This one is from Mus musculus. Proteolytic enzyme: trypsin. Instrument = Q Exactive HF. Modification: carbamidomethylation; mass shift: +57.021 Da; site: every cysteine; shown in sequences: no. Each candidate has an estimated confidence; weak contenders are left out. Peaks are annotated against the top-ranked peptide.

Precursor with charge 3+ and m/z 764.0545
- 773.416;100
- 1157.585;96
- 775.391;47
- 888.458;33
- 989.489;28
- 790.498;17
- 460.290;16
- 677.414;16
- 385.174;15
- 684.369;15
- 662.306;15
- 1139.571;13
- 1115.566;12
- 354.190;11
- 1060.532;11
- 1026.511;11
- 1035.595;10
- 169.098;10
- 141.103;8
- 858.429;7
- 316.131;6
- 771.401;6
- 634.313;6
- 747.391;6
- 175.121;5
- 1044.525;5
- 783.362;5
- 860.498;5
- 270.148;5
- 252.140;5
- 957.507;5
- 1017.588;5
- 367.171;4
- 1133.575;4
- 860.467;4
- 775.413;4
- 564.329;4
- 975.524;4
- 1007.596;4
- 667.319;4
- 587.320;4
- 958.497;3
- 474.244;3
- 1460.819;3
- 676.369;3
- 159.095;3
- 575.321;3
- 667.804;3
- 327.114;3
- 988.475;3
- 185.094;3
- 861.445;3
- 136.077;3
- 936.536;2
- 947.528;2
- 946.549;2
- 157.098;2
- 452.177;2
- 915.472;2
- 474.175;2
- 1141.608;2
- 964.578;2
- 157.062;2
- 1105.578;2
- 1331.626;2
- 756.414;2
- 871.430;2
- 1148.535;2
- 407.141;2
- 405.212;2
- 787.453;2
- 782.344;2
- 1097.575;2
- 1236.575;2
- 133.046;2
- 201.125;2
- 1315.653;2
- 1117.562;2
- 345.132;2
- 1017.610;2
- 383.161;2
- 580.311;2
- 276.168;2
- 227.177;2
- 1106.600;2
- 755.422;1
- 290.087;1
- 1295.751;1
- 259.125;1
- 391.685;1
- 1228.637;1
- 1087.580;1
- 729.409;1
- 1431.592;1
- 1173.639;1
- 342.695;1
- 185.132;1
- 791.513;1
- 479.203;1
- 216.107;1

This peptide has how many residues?
22 residues.

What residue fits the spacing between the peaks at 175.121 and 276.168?
The distance between the peaks is 101.047, which fits the residue mass of threonine (T), 101.048.

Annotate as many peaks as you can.
mz,ion
175.121,y(1)+ +R
276.168,y(2)+ +T
460.290,y(4)+ +AI
575.321,y(5)+ +D
676.369,y(6)+ +T
773.416,y(7)+ +P
989.489,y(9)+ +TD
1060.532,y(10)+ +A
1157.585,y(11)+ +P
1228.637,y(12)+ +A
1315.653,y(13)+ +S
662.306,b(6)+
775.391,b(7)+ +L
1133.575,b(11)+
858.429,b(17)++
1139.571,y(11)-H2O+
354.190,b(4)-H3PO4+
564.329,b(6)-H3PO4+
677.414,b(7)-H3PO4+
790.498,b(8)-H3PO4+
957.507,b(9)-H2O+
1044.525,b(10)-H2O+
1035.595,b(11)-H3PO4+
1115.566,b(11)-H2O+
634.313,a(6)+
747.391,a(7)+
1105.578,a(11)+
141.103,int AP-CO
169.098,int AP
201.125,int LS
227.177,int LL
270.148,int PAT
385.174,int PATD

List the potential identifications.
- GRAS(+79.97)PLLLSSAPATDPTDAITR: 99%